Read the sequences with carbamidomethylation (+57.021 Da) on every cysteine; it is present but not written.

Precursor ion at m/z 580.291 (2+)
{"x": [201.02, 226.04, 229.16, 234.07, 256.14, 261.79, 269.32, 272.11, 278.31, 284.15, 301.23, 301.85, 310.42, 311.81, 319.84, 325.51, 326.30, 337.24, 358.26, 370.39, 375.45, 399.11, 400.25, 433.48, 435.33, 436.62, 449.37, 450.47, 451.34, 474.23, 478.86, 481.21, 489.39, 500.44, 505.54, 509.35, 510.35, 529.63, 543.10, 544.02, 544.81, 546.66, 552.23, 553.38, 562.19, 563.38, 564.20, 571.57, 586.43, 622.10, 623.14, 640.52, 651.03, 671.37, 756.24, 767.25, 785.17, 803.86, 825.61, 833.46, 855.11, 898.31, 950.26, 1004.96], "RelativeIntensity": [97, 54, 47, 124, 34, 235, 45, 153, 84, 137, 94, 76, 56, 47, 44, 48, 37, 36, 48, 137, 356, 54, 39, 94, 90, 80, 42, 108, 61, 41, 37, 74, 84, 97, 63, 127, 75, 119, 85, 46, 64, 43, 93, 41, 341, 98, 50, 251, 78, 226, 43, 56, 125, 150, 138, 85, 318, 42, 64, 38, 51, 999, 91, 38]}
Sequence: TCLYLTSSSK [almost certain]
Modified residues: only the fixed ones | Molecular formula: C49H82N12O18S | Explained intensity: 32% | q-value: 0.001 | Measured neutral mass: 1158.567 Da | Order taken from the database: T6-S8, S9-K10
Peaks accounted for:
234.07: y2+ +SK
622.10: y6+
785.17: y7+ +Y
898.31: y8+ +L
529.63: y9++ +C
261.79: b2+ +TC
651.03: b5+ +LYL
767.25: y7-H2O+

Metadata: Sample: Oryza sativa. Conditions of this sample: material: undifferentiated cultured cells; extract: tryptic digest; fraction: IEF fraction 5. The digesting enzyme was trypsin. Recorded on LTQ Orbitrap. The fragment scans are low resolution (about ±0.5 m/z).